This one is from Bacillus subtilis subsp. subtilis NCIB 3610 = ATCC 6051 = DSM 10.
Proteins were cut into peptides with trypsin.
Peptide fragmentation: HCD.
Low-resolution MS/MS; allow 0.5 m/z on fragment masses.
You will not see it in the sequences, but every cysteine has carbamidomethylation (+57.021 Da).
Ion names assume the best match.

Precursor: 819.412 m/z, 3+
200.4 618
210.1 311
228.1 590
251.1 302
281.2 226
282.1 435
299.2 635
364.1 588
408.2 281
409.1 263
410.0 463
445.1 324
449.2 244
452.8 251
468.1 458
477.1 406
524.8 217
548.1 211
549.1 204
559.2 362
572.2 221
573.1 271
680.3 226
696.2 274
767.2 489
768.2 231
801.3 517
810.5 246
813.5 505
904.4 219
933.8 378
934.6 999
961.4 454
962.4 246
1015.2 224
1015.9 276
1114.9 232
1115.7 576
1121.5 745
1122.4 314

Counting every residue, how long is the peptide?
Peptide length = 21 residues.

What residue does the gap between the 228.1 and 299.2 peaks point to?
The spacing of 71.1 matches alanine (A), whose residue mass is 71.0.

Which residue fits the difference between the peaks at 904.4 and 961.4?
The distance between the peaks is 57.0, which fits the residue mass of glycine (G), 57.0.

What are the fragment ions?
680.3 [y5] | 904.4 [y7] | 452.8 [y7++] | 961.4 [y8] | 1121.5 [y9] | 696.2 [y12++] | 933.8 [y16++] | 1015.9 [y17++] | 1114.9 [y19++] | 228.1 [b2] | 299.2 [b3] | 477.1 [b8++] | 210.1 [b2-H2O] | 281.2 [b3-H2O] | 282.1 [b3-NH3] | 572.2 [b5-H2O] | 524.8 [b9-H2O++] | 813.5 [parent-H2O+++] | 962.4 [y8 isotope] | 1122.4 [y9 isotope]

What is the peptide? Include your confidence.
QVAQYPEHIAVVCGHSQLTYR, probability 99%

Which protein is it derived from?
Plipastatin synthase subunit B (ppsB, P39846), residues 1509 to 1529.

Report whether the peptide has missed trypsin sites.
Zero missed sites.